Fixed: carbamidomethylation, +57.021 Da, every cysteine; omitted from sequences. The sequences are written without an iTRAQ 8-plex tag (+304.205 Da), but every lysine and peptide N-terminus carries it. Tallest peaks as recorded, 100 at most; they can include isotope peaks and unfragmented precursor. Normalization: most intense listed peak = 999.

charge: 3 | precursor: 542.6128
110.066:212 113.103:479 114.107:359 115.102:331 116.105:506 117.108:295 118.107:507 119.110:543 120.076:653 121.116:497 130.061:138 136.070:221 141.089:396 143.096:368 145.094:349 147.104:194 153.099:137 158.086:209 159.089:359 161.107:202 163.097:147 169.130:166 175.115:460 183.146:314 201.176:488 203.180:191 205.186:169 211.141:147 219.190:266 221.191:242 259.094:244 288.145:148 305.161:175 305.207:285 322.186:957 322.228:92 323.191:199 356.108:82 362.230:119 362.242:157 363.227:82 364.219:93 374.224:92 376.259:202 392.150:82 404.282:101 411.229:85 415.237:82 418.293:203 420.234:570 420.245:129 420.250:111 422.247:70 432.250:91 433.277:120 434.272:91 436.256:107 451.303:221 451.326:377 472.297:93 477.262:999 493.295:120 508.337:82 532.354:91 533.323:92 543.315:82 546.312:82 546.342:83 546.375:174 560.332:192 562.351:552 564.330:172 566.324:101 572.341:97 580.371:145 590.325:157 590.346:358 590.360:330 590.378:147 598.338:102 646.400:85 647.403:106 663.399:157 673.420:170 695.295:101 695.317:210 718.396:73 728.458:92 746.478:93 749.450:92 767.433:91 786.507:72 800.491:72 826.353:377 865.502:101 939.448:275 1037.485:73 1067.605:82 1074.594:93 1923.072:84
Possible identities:
1) DGLPLMEEDFR (confidence 99%)
PTMs: only the fixed ones
Chemical formula: C64[13C]7H112N17[15N]O23S
Calculated monoisotopic mass: 1624.8074 Da
Bond coverage: 6 of 10
Order not fixed by the main ion series: P4-L5, E7-D9, F10-R11
Annotated peaks:
  477.262 b2
  322.186 y2
  562.351 a3
  119.110 reporter
  118.107 reporter
  116.105 reporter
  121.116 reporter
  113.103 reporter
  826.353 y6
  114.107 reporter
  590.346 b3
  115.102 reporter
  117.108 reporter
  323.191 y2+i
  305.161 y2-17
  420.245 b1
  695.295 y5
  572.341 b3-18
  800.491 b5

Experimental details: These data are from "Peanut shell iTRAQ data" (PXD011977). The sample was sourced from Arachis hypogaea. The peptides result from digestion with trypsin. Measurements were performed with TripleTOF 5600 as the instrument.